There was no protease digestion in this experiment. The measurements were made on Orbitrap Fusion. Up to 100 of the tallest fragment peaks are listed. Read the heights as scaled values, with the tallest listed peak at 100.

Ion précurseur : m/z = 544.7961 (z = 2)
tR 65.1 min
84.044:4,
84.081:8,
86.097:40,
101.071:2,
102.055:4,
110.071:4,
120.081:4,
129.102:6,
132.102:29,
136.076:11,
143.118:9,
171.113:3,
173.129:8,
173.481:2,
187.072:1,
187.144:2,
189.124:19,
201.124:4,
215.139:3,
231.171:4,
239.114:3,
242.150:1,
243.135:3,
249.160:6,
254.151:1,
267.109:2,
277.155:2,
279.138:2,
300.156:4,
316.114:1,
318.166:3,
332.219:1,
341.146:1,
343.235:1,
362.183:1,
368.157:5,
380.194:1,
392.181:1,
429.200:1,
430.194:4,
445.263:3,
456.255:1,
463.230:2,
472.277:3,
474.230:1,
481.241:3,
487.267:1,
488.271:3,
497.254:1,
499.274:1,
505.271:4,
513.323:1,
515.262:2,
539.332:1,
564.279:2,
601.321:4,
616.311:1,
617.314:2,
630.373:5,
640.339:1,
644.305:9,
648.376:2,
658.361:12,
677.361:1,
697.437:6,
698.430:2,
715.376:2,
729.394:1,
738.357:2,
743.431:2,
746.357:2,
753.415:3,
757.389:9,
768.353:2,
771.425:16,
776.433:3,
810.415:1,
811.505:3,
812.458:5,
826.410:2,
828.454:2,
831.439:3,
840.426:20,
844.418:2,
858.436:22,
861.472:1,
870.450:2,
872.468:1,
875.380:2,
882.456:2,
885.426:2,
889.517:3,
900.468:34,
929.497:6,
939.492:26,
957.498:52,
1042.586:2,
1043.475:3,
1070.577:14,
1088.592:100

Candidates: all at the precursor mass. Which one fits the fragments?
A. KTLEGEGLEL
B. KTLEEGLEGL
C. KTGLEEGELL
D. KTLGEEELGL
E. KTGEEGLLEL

Candidate B. The b and y ions that match come to 8 for A, 12 for B, 4 for C, 6 for D and 4 for E.

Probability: 99%
Labelled peaks: 132.102 -> y1 | 189.124 -> y2 | 318.166 -> y3 | 488.271 -> y5 | 617.314 -> y6 | 746.357 -> y7 | 343.235 -> b3 | 472.277 -> b4 | 601.321 -> b5 | 771.425 -> b7 | 900.468 -> b8 | 957.498 -> b9 | 171.113 -> y2-H2O | 300.156 -> y3-H2O | 753.415 -> b7-H2O | 882.456 -> b8-H2O | 743.431 -> a7 | 872.468 -> a8 | 929.497 -> a9 | 1088.592 -> p | 316.114 -> internal EEG | 429.200 -> internal LEEG | 84.044 -> Imm-E-H2O | 84.081 -> Imm-K-NH3 | 86.097 -> Imm-L/I | 102.055 -> Imm-E
Apparently also in the isolation window: YITHEITVL/2 at m/z 544.80, with 231.171 -> y2 | 277.155 -> b2 | 332.219 -> y3 | 515.262 -> b4 | 644.305 -> b5 | 757.389 -> b6 | 812.458 -> y7 | 858.436 -> b7